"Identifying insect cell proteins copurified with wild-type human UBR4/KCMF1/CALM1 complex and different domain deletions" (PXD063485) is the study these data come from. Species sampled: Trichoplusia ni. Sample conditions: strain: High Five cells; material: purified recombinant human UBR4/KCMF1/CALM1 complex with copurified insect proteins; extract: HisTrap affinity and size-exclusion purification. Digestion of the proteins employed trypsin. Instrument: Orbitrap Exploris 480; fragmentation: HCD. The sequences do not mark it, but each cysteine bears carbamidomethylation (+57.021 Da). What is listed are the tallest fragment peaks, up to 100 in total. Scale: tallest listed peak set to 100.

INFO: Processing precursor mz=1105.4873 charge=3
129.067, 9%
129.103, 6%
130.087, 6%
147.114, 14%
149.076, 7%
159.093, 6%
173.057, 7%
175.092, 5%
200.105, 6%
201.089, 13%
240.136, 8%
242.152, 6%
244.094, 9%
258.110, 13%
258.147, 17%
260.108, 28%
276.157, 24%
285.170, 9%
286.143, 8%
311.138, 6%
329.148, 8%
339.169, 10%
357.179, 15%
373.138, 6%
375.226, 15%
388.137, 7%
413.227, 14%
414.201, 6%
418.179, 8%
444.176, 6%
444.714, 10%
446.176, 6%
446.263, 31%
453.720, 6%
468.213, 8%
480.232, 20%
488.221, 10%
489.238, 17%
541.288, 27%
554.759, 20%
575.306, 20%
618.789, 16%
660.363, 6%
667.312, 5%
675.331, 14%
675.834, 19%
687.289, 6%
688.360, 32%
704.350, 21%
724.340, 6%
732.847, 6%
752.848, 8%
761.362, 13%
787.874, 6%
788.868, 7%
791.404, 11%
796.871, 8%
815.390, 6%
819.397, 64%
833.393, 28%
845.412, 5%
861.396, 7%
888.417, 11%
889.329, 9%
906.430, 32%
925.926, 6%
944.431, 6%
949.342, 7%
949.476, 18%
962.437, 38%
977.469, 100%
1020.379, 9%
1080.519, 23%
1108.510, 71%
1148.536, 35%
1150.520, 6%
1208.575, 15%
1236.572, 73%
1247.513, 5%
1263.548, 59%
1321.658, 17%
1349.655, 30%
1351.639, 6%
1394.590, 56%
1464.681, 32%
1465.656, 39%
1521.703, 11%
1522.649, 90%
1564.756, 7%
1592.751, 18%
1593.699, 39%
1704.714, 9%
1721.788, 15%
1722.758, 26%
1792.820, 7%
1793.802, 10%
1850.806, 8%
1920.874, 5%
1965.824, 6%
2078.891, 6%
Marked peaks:
ion	m/z
y(1)	147.114
y(2)	276.157
y(3)	375.226
y(4)	446.263
y(5)	575.306
y(6)	704.350
y(7)	833.393
y(8)	962.437
y(10)	1263.548
y(11)	1394.590
y(13)	1522.649
y(14)	1593.699
y(17)	1850.806
y(18)	1965.824
y(19)	2078.891
b(2)	285.170
b(3)	413.227
b(4)	541.288
b(5)	688.360
b(6)	819.397
b(7)	906.430
b(7)++	453.720
b(8)	977.469
b(8)++	489.238
b(9)	1108.510
b(9)++	554.759
b(10)	1236.572
b(10)++	618.789
b(11)	1349.655
b(11)++	675.331
b(12)	1464.681
b(12)++	732.847
b(13)	1521.703
b(13)++	761.362
b(14)	1592.751
b(14)++	796.871
b(15)	1721.788
b(15)++	861.396
b(16)	1792.820
b(18)	1920.874
y(1)-H2O	129.103
y(1)-NH3	130.087
y(2)-H2O	258.147
y(7)-H2O	815.390
y(8)-H2O	944.431
y(15)-H2O	1704.714
b(7)-H2O	888.417
b(7)-H2O++	444.714
b(8)-H2O++	480.232
b(12)-NH3++	724.340
b(13)-NH3++	752.848
b(14)-H2O++	787.874
a(5)	660.363
a(6)	791.404
a(8)	949.476
a(9)	1080.519
a(10)	1208.575
a(11)	1321.658
a(14)	1564.756
int. GA	129.067
int. DG	173.057
int. AGA	200.105
int. AE	201.089
int. QL	242.152
int. DGA	244.094
int. GAE	258.110
int. MQ	260.108
int. LDG	286.143
int. GAEA	329.148
int. QLD	357.179
int. DGAE	373.138
int. EEE	388.137
int. QLDG	414.201
int. SAMQ	418.179
int. MQLD	488.221
Imm-W	159.093
b(11)++ isotope	675.834
Peptide candidates:
- RQQQFMSAMQLDGAEAGAMDWEEEEAVEK [99%]
Modified residues: none | Chemical formula: C138H212N38O51S3 | Calculated mass: 3313.4326 Da | Matched intensity: 86% | Backbone bonds with an ion: 25 of 28 | Taxon: Trichoplusia ni | Neutral mass: 3313.440 Da | Order not fixed by the main ion series: R1-Q2, G17-A18, D20-W21